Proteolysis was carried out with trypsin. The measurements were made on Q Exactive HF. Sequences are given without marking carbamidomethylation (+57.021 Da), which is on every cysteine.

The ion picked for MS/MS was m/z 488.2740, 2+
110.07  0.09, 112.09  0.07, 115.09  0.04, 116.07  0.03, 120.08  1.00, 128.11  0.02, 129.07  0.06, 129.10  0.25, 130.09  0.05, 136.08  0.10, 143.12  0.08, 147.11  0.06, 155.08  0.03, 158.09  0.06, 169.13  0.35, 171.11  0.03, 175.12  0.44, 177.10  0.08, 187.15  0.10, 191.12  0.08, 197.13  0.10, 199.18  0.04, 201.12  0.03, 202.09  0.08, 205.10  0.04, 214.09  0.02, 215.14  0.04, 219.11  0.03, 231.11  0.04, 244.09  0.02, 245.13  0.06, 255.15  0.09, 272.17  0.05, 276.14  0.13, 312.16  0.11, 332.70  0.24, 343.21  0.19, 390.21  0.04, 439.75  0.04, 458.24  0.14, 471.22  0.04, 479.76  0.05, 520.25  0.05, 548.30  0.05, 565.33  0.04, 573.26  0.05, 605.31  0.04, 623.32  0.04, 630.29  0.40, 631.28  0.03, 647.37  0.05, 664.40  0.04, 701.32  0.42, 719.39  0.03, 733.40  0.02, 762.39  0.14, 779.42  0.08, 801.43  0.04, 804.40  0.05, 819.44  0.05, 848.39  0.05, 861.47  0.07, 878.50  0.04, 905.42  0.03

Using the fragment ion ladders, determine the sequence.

Precursor: m/z 488.2740; charge: 2+; neutral mass: 974.533 Da.

y series, reading in from the C-terminus, initial value water plus a proton (19.018):
y1 175.12: +156.10 = R
y 565.33: +390.21 = a gap of unknown composition
y 664.40: +99.07 = V
y 779.42: +115.02 = D
y 878.50: +99.08 = V
Last y -> MH+ (whole peptide): 97.04 = P

b ladder (N-terminus first), start = proton (1.007):
b2 197.13: +196.12 = a gap consistent with P + V
b3 312.16: +115.03 = D
b 801.43: +489.27 = a gap of unknown composition
Delta (MH+ - H2O - last b): 156.10 = R

Together the steps give PVDV(390.21 Da)R, with each open stretch written as its mass.

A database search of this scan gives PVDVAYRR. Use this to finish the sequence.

390.21 = AYR (calculated 390.202)
Whole peptide: calculated 974.530 Da, measured 974.533.

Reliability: 98%
Fragment ions:
112.09	imm(R-NH3)
136.08	imm(Y)
158.09	y1-NH3
169.13	a2
175.12	y1
197.13	b2
312.16	b3
332.70	y5 2+
390.21	y6 2+
439.75	y7 2+
479.76	precursor-NH3 2+
548.30	y4-NH3
565.33	y4
647.37	y5-NH3
664.40	y5
762.39	y6-NH3
779.42	y6
801.43	b7
861.47	y7-NH3
878.50	y7